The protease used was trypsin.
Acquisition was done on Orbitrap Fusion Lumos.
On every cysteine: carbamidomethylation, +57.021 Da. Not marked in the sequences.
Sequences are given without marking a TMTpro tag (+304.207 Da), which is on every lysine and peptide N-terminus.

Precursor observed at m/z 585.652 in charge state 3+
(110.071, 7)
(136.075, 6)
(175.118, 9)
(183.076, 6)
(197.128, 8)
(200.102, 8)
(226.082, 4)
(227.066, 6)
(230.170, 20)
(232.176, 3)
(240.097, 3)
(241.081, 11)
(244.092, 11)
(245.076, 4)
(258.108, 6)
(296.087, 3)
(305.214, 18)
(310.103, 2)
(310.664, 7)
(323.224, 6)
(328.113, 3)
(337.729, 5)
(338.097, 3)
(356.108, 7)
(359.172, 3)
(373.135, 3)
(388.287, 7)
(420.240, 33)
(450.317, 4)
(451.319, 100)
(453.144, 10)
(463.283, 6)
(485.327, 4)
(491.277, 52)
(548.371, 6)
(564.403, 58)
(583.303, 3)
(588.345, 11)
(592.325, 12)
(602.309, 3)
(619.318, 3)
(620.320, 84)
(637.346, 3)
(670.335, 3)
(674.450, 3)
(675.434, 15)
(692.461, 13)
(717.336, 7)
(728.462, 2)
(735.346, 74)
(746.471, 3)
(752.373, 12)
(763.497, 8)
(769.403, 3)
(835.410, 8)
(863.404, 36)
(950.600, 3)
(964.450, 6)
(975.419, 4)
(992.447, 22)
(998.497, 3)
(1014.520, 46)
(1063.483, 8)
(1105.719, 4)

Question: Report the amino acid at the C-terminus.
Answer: Lysine (K).

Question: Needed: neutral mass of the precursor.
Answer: Using (m/z − 1.00728) × 3, the mass is 1753.934 Da.

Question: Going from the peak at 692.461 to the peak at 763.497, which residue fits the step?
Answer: Taking the difference yields 71.036, in agreement with alanine (A), residue mass 71.037.

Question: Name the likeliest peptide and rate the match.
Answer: DAEDQEAQLK
Match confidence: very strong

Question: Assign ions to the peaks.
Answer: 200.102 = int(AQ) | 227.066 = int(ED-H2O) | 240.097 = int(QE-H2O) | 244.092 = int(DQ) | 245.076 = int(ED) | 258.108 = int(QE) | 305.214 = tag ion | 373.135 = int(EDQ) | 420.240 = b1 | 451.319 = y1 | 463.283 = a2 | 491.277 = b2 | 564.403 = y2 | 592.325 = a3 | 602.309 = b3-H2O | 620.320 = b3 | 674.450 = y3-H2O | 675.434 = y3-NH3 | 692.461 = y3 | 717.336 = b4-H2O | 735.346 = b4 | 746.471 = y4-NH3 | 763.497 = y4 | 835.410 = a5 | 863.404 = b5 | 964.450 = a6 | 975.419 = b6-NH3 | 992.447 = b6 | 1063.483 = b7

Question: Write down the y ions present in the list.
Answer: y1, y2, y3 and y4.